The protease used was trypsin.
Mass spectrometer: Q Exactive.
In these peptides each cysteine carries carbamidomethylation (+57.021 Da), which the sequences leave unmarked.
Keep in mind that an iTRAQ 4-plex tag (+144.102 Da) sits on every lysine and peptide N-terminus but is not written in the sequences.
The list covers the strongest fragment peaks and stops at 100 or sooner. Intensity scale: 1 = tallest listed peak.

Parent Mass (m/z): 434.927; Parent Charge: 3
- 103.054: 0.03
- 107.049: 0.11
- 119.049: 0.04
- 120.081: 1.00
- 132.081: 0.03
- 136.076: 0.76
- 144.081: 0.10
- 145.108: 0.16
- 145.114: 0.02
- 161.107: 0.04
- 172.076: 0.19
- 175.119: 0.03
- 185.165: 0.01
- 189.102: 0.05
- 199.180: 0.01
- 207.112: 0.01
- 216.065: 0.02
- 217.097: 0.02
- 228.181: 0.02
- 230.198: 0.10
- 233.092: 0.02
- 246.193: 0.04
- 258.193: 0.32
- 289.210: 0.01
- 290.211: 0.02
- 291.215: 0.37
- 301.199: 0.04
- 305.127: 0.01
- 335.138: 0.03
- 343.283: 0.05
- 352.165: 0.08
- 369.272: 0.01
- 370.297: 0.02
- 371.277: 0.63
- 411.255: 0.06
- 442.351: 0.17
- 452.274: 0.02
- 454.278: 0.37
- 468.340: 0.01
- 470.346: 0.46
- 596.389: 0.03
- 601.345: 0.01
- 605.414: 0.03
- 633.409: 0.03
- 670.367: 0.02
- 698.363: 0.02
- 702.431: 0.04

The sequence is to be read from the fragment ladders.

The precursor, m/z 434.927 with charge state 3+, has neutral mass 1301.759 Da.

y ladder from the C-terminus, baseline water + proton = 19.018:
y1 291.215: +272.197 = K(+144.10)
y2 454.278: +163.063 = Y
y3 601.345: +147.067 = F
y4 670.367: +69.022 = S(-18.01)
Step from the last y ion to MH+: 632.40 = a stretch that the mass alone does not identify

The b ladder begins at 1.007 (a proton) and is read from the N-terminus:
b1 258.193: +257.186 = L/I with the terminal +144.10
b2 371.277: +113.084 = L/I
b3 470.346: +99.069 = V
b4 633.409: +163.063 = Y
b5 702.431: +69.022 = S(-18.01)
Going from the last b ion to the whole peptide (MH+ minus water): 582.32 = a stretch that the mass alone does not identify

The peptide in the match is LLVYS(-18.01)FYK, at 1301.763 Da by calculation. Telling L from I takes more than these masses.

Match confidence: 90%
Labelled peaks: 120.081 -> imm F; 136.076 -> imm Y; 145.108 -> intact tag; 189.102 -> internal S(-18.01)F-28; 217.097 -> internal S(-18.01)F; 230.198 -> a1; 233.092 -> internal YS(-18.01); 258.193 -> b1; 291.215 -> y1; 343.283 -> a2; 371.277 -> b2; 442.351 -> a3; 454.278 -> y2; 470.346 -> b3; 601.345 -> y3; 605.414 -> a4; 633.409 -> b4; 670.367 -> y4; 702.431 -> b5